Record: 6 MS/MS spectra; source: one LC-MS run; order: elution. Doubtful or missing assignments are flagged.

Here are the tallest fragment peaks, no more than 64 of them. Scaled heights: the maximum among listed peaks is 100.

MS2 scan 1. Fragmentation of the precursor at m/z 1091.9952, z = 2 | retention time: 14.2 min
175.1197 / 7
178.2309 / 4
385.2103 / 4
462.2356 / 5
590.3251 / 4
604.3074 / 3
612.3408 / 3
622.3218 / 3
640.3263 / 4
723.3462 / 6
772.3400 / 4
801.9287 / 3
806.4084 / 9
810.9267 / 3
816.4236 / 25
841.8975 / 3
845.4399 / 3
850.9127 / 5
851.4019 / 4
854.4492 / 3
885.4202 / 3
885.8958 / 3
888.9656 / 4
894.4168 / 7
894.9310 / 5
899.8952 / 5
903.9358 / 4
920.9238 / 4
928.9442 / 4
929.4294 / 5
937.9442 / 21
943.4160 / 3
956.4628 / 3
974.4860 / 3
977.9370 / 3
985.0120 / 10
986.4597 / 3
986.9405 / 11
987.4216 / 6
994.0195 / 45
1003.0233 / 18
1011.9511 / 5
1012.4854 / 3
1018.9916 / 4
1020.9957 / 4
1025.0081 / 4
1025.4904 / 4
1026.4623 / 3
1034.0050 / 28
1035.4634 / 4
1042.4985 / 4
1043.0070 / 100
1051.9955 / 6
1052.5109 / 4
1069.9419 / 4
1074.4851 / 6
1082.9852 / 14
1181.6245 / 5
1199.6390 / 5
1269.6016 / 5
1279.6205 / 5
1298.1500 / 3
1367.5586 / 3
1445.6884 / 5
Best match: LPSSPASPS[+79.9663]PKGT[+79.9663]PEKASER - 99%
PTMs: phosphorylation on S9 and phosphorylation on T13 | Precursor mass error: +2.3 ppm | Bond coverage: 10 of 19 | Observed mass: 2181.976 Da
Annotation:
175.1197 y1
462.2356 y4
590.3251 y5
816.4236 y7
1279.6205 y11
772.3400 y13++
899.8952 y16++
943.4160 y17++
986.9405 y18++
1035.4634 y19++
385.2103 b4
640.3263 b7
1367.5586 b13
956.4628 y9-H3PO4
1181.6245 y11-H3PO4
1445.6884 y13-H3PO4
723.3462 y13-H3PO4++
850.9127 y16-H3PO4++
894.4168 y17-H3PO4++
937.9442 y18-H3PO4++
977.9370 y18-H2O++
986.4597 y19-H3PO4++
1026.4623 y19-H2O++
622.3218 b7-H2O
806.4084 b9-H3PO4
1269.6016 b13-H3PO4
612.3408 a7
1043.0070 prec-H3PO4++
1082.9852 prec-H2O++

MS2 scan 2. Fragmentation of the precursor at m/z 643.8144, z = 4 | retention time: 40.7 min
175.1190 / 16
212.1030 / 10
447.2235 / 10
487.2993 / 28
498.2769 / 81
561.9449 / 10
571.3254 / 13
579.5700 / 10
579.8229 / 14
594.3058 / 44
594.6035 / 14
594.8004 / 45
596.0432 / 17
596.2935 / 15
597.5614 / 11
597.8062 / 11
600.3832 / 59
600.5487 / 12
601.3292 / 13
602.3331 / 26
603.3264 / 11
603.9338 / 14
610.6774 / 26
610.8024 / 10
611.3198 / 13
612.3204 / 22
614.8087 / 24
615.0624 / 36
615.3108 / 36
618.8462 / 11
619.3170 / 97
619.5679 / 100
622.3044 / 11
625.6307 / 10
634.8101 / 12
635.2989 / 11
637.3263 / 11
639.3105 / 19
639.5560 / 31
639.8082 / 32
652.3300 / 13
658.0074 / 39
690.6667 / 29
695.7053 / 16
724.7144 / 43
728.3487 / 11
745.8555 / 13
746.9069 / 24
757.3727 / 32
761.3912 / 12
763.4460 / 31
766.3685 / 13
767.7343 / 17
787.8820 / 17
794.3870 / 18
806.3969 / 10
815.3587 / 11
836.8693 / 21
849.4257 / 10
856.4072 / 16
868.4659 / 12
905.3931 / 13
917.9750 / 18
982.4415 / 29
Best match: SSQSLHC[+57.0215]LS[+79.9663]PRQPNHYLQALR - 75%; alternatively SS[+79.9663]QSLHC[+57.0215]LSPRQPNHYLQALR - 10%; alternatively SSQS[+79.9663]LHC[+57.0215]LSPRQPNHYLQALR - 5%; alternatively S[+79.9663]SQSLHC[+57.0215]LSPRQPNHYLQALR - 5%
Positional isomers that this scan does not fully resolve.
Observed mass: 2571.228 Da
Annotation (top candidate):
175.1190 y1
487.2993 y4
600.3832 y5
763.4460 y6
746.9069 y12++
498.2769 y12+++
690.6667 y16+++
757.3727 y18+++
836.8693 b14++
905.3931 b15++
603.9338 b15+++
917.9750 y15-H3PO4++
982.4415 b9-H3PO4
787.8820 b14-H3PO4++
856.4072 b15-H3PO4++
619.3170 prec-H3PO4++++
639.3105 prec-H2O++++
639.5560 prec-NH3++++
212.1030 internal PN
619.5679 prec-H3PO4++++ isotope
639.8082 prec-NH3++++ isotope

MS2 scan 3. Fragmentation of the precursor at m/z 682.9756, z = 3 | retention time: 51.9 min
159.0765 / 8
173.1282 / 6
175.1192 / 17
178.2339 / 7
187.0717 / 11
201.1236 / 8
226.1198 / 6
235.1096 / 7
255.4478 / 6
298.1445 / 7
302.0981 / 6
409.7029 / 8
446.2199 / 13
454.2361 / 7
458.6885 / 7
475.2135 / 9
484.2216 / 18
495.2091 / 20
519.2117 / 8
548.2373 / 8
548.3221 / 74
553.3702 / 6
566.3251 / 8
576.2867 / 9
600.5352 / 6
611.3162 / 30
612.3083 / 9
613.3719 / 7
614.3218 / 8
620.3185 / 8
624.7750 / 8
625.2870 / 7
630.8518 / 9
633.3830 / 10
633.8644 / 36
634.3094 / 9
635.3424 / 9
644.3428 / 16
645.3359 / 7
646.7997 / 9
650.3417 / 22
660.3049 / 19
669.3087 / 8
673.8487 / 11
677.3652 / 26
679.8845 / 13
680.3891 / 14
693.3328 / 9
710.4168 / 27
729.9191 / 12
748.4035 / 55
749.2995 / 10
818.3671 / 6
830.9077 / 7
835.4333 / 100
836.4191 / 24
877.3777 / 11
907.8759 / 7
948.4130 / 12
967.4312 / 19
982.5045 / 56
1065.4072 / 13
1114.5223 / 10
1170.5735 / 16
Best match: HS[+79.9663]KSIDEGMFSAEPYLR - 60%; alternatively HSKS[+79.9663]IDEGMFSAEPYLR - 30%
Positional isomers that this scan does not fully resolve.
Observed mass: 2045.905 Da
Annotation (top candidate):
175.1192 y1
548.3221 y4
677.3652 y5
748.4035 y6
835.4333 y7
982.5045 y8
1170.5735 y10
1065.4072 b9
409.7029 y7-NH3++
458.6885 b8-H2O++
967.4312 b9-H3PO4
484.2216 b9-H3PO4++
159.0765 internal SA
173.1282 internal SI-CO
187.0717 internal EG
201.1236 internal SI
235.1096 internal FS
302.0981 internal DEG

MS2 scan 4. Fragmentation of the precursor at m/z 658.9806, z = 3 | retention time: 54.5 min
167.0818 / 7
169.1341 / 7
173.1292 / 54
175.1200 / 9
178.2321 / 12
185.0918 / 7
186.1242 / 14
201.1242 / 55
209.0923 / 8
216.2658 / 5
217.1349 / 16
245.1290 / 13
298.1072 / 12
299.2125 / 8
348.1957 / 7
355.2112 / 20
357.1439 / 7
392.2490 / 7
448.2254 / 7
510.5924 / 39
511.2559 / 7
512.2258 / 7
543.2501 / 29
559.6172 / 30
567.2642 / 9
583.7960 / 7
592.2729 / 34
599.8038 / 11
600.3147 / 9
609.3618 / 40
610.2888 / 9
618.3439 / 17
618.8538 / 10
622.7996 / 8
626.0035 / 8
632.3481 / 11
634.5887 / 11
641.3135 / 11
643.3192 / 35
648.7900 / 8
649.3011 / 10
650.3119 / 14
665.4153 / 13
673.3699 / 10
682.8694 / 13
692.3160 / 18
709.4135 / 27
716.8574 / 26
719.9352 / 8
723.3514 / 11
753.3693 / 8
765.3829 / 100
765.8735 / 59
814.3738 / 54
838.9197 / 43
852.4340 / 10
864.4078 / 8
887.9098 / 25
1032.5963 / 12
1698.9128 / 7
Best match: TVFPFSYQES[+79.9663]PPRSPR - 98%
PTMs: phosphorylation on S10 | Precursor mass error: +8.2 ppm | Bond coverage: 7 of 15 | Observed mass: 1973.920 Da
Annotation:
175.1200 y1
709.4135 y6
355.2112 y6++
567.2642 y9++
648.7900 y10++
692.3160 y11++
814.3738 y13++
543.2501 y13+++
887.9098 y14++
592.2729 y14+++
201.1242 b2
348.1957 b3
599.8038 y10-H3PO4++
643.3192 y11-H3PO4++
716.8574 y12-H3PO4++
765.3829 y13-H3PO4++
838.9197 y14-H3PO4++
173.1292 a2
167.0818 internal SP-H2O
185.0918 internal SP
217.1349 internal FP-CO
245.1290 internal FP

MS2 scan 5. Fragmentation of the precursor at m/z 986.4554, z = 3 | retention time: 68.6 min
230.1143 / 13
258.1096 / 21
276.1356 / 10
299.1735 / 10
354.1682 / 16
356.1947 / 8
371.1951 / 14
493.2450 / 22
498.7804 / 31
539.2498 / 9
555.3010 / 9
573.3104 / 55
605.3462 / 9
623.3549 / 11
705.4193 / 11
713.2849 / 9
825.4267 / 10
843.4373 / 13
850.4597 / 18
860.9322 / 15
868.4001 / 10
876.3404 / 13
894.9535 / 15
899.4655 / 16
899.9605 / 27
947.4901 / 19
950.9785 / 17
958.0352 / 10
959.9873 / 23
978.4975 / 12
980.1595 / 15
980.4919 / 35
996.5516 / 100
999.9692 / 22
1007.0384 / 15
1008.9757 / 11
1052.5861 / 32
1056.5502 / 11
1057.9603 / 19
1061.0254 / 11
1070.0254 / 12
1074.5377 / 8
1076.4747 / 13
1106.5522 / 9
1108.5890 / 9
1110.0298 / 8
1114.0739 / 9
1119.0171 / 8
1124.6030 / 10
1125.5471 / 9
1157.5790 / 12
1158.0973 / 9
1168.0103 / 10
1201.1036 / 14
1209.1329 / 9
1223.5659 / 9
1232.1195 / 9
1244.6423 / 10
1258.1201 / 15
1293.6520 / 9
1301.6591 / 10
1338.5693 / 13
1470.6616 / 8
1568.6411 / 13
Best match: GLQGPGLGYPTS[+79.9663]S[+79.9663]TEDLQPGHSSASLIK - 30%; alternatively GLQGPGLGYPTSS[+79.9663]T[+79.9663]EDLQPGHSSASLIK - 15%; alternatively GLQGPGLGYPTS[+79.9663]ST[+79.9663]EDLQPGHSSASLIK - 15%; alternatively GLQGPGLGYPT[+79.9663]S[+79.9663]STEDLQPGHSSASLIK - 10%
Positional isomers that this scan does not fully resolve.
Observed mass: 2956.344 Da
Annotation (top candidate):
705.4193 y7
996.5516 y10
498.7804 y10++
1124.6030 y11
1057.9603 y19++
1168.0103 y21++
299.1735 b3
356.1947 b4
623.3549 b7
843.4373 b9
1008.9757 y19-H3PO4++
1119.0171 y21-H3PO4++
493.2450 b6-NH3
605.3462 b7-H2O
825.4267 b9-H2O

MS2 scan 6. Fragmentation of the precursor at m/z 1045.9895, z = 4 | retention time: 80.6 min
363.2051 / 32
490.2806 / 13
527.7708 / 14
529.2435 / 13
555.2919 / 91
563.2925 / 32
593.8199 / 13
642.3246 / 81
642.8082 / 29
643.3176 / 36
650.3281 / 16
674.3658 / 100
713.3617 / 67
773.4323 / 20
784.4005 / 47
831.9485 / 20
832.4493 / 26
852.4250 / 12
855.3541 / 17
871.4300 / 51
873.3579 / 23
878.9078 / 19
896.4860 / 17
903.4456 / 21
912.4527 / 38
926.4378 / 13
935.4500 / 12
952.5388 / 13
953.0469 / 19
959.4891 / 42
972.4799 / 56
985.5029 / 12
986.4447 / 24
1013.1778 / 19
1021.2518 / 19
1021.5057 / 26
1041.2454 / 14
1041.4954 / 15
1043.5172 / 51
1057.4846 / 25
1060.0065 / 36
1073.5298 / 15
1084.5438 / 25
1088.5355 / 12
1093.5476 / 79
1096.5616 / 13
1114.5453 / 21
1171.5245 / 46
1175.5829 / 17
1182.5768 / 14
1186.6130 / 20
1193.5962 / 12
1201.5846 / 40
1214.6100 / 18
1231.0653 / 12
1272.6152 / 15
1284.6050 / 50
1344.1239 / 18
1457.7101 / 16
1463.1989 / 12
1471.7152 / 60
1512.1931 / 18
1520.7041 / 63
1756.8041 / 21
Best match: LSHS[+79.9663]PQPPNLGDPVEHLSETSGDSLEAMSEGEVPSPFAR - 20%; alternatively LSHSPQPPNLGDPVEHLS[+79.9663]ETSGDSLEAMSEGEVPSPFAR - 10%; alternatively LSHSPQPPNLGDPVEHLSETSGDS[+79.9663]LEAMSEGEVPSPFAR - 10%; alternatively LSHSPQPPNLGDPVEHLSETS[+79.9663]GDSLEAMSEGEVPSPFAR - 10%
Positional isomers that this scan does not fully resolve.
Observed mass: 4179.929 Da
Annotation (top candidate):
490.2806 y4
674.3658 y6
773.4323 y7
959.4891 y9
1088.5355 y10
1175.5829 y11
1171.5245 b22-H2O++

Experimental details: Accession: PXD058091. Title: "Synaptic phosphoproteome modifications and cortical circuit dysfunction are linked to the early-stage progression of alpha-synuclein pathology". Taxon: Mus musculus. Proteins were proteolysed with trypsin. Mass spectrometer Orbitrap Fusion Lumos, fragmentation HCD.